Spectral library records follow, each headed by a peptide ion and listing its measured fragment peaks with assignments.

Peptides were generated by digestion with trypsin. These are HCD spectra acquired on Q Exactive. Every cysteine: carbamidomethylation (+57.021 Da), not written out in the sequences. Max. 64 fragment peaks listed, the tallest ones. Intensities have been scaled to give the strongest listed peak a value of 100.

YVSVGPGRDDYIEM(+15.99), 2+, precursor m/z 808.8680
  [119.049:2]
  [129.103:2]
  [136.076:83] [Imm-Y]
  [149.027:4]
  [159.113:11] [internal VS-CO]
  [166.053:59] [y1]
  [167.081:3]
  [187.108:8] [internal VS]
  [187.144:3]
  [195.077:8]
  [213.087:40]
  [215.139:2] [internal IE-CO]
  [235.144:100] [a2]
  [243.134:4] [internal IE]
  [244.129:3] [internal SVG]
  [259.075:20]
  [263.139:45] [b2]
  [268.165:2]
  [277.085:78] [y2-H2O]
  [295.096:23] [y2]
  [320.160:3]
  [332.160:40] [b3-H2O]
  [350.171:22] [b3]
  [379.198:3]
  [389.182:4]
  [403.234:5]
  [407.192:3]
  [408.179:4] [y3]
  [421.246:2]
  [431.229:6] [b4-H2O]
  [541.236:2] [internal PGRDD]
  [598.259:5]
  [634.317:4]
  [761.320:3]
  [784.359:8]
  [874.405:5]
  [931.469:3] [b9]
  [946.421:3]
  [947.423:10]
  [973.471:3]
  [1003.449:9]
  [1032.512:6]
  [1046.491:26] [b10]
  [1060.507:10]
  [1086.487:3]
  [1093.466:3] [y9-H2O]
  [1104.496:28] [y10-CH4SO]
  [1111.474:19] [y9]
  [1150.482:6] [y10-H2O]
  [1161.554:3]
  [1168.495:41] [y10]
  [1181.561:3] [a11]
  [1189.549:12]
  [1203.565:7] [y11-CH4SO]
  [1209.555:25] [b11]
  [1267.563:7] [y11]
  [1272.589:2]
  [1290.598:27] [y12-CH4SO]
  [1294.644:30] [a12]
  [1322.640:24] [b12]
  [1336.585:5] [y12-H2O]
  [1354.596:26] [y12]
  [1423.688:8] [a13]
  [1451.682:18] [b13]
P(correct): 0.99

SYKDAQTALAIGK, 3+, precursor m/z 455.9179
  [101.071:15] [Imm-Q]
  [101.107:4] [Imm-K]
  [102.055:7]
  [109.029:4]
  [110.071:8]
  [120.081:19]
  [127.039:4]
  [129.102:97] [y1-H2O]
  [130.086:21] [y1-NH3]
  [136.076:54] [Imm-Y]
  [143.118:6]
  [145.097:9] [internal TA-CO]
  [147.113:37] [y1]
  [152.070:8]
  [157.133:27] [internal AL-CO]
  [158.092:4]
  [159.076:6] [internal DA-CO]
  [173.092:9] [internal TA]
  [175.119:11]
  [178.086:6]
  [185.128:25] [internal AL]
  [186.124:18] [y2-H2O]
  [187.071:5] [internal DA]
  [187.108:5] [y2-NH3]
  [187.144:6]
  [204.134:100] [y2]
  [212.102:4]
  [223.108:99] [a2]
  [226.118:5]
  [244.129:7] [internal KD]
  [251.102:10] [b2]
  [256.165:16] [internal ALA]
  [262.151:7]
  [269.137:5]
  [283.145:4]
  [286.176:8] [internal TAL]
  [291.647:6]
  [300.659:4]
  [315.167:5] [internal KDA]
  [317.218:43] [y3]
  [332.193:5]
  [333.166:4]
  [335.192:4]
  [357.213:10] [internal TALA]
  [388.255:49] [y4]
  [388.683:6] [b7-H2O^2]
  [397.687:4] [b7^2]
  [401.690:7]
  [410.203:8]
  [423.721:8]
  [443.224:7] [internal KDAQ]
  [494.225:10] [b4]
  [501.340:35] [y5]
  [521.274:4]
  [526.263:4]
  [565.261:14] [b5]
  [572.376:17] [y6]
  [582.288:11]
  [600.309:6]
  [673.423:14] [y7]
  [693.318:9] [b6]
  [759.488:4]
  [776.358:5] [b7-H2O]
  [794.370:4] [b7]
P(correct): 0.99